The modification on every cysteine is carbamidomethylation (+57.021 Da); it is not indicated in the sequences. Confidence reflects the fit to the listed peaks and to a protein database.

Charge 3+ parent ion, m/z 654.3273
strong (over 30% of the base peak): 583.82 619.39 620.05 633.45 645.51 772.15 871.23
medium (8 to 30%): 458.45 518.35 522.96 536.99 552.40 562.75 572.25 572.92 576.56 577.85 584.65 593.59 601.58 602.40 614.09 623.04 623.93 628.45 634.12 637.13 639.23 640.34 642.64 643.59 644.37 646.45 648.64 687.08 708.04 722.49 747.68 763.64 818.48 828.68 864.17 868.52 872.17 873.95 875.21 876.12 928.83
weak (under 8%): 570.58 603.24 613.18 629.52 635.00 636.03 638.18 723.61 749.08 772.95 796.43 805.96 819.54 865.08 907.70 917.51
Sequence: no peptide assigned

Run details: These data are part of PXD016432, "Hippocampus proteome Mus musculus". The sample was prepared from Mus musculus. Proteolysis: trypsin. Run on Orbitrap Fusion ETD, fragmented with CID. Low-resolution MS/MS; allow 0.5 m/z on fragment masses.